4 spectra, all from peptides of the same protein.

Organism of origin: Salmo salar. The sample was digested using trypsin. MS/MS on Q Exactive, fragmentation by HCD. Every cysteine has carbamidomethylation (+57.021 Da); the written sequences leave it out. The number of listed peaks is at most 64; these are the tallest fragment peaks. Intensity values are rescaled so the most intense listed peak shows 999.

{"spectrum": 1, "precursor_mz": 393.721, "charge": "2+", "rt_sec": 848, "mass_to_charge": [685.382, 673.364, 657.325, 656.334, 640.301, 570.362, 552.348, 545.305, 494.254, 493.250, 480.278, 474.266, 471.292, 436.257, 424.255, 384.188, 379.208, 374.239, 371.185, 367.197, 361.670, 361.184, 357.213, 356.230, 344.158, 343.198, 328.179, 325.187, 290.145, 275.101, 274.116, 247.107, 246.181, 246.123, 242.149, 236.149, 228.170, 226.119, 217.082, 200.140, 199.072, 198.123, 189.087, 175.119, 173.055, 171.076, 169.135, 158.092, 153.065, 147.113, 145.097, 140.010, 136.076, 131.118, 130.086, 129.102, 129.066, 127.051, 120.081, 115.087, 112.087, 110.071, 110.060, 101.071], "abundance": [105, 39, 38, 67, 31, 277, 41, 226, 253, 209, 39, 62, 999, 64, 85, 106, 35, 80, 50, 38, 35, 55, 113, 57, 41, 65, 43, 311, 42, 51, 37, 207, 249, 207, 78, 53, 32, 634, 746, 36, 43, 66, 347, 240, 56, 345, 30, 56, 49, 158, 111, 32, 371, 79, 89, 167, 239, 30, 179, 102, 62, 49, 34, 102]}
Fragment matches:
147.113: y1 +K
246.181: y2 +V
374.239: y3 +Q
471.292: y4 +P
236.149: y4²⁺
570.362: y5 +V
685.382: y6 +D
343.198: y6²⁺
217.082: b2 +TD
129.102: y1-H2O
130.086: y1-NH3
228.170: y2-H2O
356.230: y3-H2O
357.213: y3-NH3
199.072: b2-H2O
189.087: a2
325.187: VPQ internal
424.255: VPQV internal
101.071: imm(Q)
Peptide matches:
1) TDVPQVK (99%)

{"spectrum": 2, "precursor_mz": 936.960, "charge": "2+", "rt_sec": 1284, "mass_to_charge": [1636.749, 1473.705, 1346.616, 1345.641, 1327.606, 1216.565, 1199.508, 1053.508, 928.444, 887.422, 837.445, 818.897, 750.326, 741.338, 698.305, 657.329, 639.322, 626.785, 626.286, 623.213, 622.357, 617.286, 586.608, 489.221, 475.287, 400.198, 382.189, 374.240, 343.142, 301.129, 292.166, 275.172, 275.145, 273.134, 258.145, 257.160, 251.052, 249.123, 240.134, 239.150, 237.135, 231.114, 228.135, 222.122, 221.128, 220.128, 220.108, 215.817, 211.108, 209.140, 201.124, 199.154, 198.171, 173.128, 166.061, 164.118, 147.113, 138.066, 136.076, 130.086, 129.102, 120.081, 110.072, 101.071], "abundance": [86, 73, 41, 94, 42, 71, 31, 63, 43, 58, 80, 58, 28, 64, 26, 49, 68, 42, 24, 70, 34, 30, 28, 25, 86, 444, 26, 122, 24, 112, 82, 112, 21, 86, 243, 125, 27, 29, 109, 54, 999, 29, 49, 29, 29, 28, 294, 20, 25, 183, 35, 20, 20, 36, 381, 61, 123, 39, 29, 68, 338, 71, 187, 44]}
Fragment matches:
147.113: y1 +K
275.172: y2 +Q
374.240: y3 +V
475.287: y4 +T
622.357: y5 +F
837.445: y7 +NT
1345.641: y11
818.897: y13²⁺ +YK
887.422: y14²⁺ +H
237.135: b2 +VH
400.198: b3 +Y
657.329: b5 +KE
626.286: b10²⁺
129.102: y1-H2O
130.086: y1-NH3
257.160: y2-H2O
258.145: y2-NH3
1327.606: y11-H2O
382.189: b3-H2O
639.322: b5-H2O
617.286: b10-H2O²⁺
741.338: b12-H2O²⁺
209.140: a2
928.444: precursor-NH3²⁺
173.128: TV-CO internal
201.124: TV internal
221.128: TF-CO internal
228.135: VQ internal
231.114: TF-H2O internal
249.123: TF internal
273.134: HY-CO internal
292.166: YK internal
301.129: HY internal
101.071: imm(Q)
110.072: imm(H)
120.081: imm(F)
136.076: imm(Y)
Peptide matches:
1) VHYKEYTDNTFTVQK (99%)

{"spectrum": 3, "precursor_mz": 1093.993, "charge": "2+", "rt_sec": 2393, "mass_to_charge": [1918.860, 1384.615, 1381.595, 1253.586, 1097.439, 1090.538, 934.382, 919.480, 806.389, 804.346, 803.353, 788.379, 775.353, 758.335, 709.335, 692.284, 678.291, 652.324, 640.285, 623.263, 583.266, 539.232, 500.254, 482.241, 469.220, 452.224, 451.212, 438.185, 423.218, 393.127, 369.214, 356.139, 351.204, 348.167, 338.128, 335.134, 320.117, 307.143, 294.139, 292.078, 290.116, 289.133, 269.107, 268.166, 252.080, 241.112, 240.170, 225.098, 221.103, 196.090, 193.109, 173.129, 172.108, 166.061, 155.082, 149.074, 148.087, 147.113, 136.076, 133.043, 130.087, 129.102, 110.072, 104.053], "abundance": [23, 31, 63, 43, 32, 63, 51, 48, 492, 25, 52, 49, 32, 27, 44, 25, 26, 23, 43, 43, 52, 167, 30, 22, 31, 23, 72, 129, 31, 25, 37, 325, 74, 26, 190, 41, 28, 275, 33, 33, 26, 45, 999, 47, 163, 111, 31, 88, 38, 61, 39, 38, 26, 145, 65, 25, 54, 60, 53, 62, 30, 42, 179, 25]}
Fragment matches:
147.113: y1 +K
307.143: y2 +C
438.185: y3 +M
539.232: y4 +T
652.324: y5 +L
709.335: y6 +G
806.389: y7 +P
919.480: y8 +L
1090.538: y10 +GN
1253.586: y11 +Y
1384.615: y12 +M
1918.860: y17
269.107: b2 +MH
356.139: b3 +S
469.220: b4 +I
583.266: b5 +N
640.285: b6 +G
803.353: b7 +Y
934.382: b8 +M
1097.439: b9 +Y
1381.595: b12 +GNL
129.102: y1-H2O
130.087: y1-NH3
289.133: y2-H2O
290.116: y2-NH3
788.379: y7-H2O
338.128: b3-H2O
451.212: b4-H2O
623.263: b6-NH3
241.112: a2
775.353: a7
155.082: PG internal
225.098: HS internal
268.166: LPG internal
292.078: MC internal
335.134: NGY internal
369.214: PGLT internal
393.127: TMC internal
452.224: HSIN internal
500.254: PGLTM internal
104.053: imm(M)
110.072: imm(H)
133.043: imm(C(cam))
136.076: imm(Y)
Peptide matches:
1) MHSINGYMYGNLPGLTMCK (99%)

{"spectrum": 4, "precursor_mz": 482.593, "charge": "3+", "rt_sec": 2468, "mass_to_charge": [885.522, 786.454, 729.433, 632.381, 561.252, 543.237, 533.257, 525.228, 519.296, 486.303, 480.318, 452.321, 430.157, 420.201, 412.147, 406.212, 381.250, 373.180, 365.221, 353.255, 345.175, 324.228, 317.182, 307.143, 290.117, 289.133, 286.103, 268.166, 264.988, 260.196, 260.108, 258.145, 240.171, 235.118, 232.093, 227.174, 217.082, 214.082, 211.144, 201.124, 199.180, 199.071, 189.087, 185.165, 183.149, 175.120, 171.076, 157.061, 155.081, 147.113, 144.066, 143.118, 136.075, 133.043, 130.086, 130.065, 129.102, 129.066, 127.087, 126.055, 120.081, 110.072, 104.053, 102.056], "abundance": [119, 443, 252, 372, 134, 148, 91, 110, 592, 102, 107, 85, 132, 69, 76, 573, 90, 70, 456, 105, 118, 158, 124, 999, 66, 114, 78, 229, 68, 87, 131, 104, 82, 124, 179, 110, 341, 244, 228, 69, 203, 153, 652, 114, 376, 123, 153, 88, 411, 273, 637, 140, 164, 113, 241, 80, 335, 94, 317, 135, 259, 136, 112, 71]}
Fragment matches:
147.113: y1 +K
307.143: y2 +C
406.212: y3 +V
519.296: y4 +L
632.381: y5 +L
729.433: y6 +P
365.221: y6²⁺
786.454: y7 +G
885.522: y8 +V
217.082: b2 +DT
561.252: b6
129.102: y1-H2O
130.086: y1-NH3
289.133: y2-H2O
290.117: y2-NH3
199.071: b2-H2O
286.103: b3-H2O
430.157: b5-H2O
543.237: b6-H2O
189.087: a2
533.257: a6
127.087: GP-CO internal
155.081: GP internal
183.149: PL-CO internal
199.180: LL-CO internal
211.144: PL internal
214.082: SSG-H2O internal
227.174: LL internal
232.093: SSG internal
258.145: SGL internal
260.108: VC internal
268.166: GPL internal
324.228: PLL internal
345.175: SSGL internal
381.250: GPLL internal
133.043: imm(C(cam))
Peptide matches:
1) DTSSGLVGPLLVCK (99%)

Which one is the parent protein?
ferroxidase (cp, A0A1S3KL83).

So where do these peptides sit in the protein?
VHYKEYTDNTFTVQK (465-479), DTSSGLVGPLLVCK (603-616), MHSINGYMYGNLPGLTMCK (674-692), TDVPQVK (895-901).

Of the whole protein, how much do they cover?
They cover 55 of 1122 residues (5%).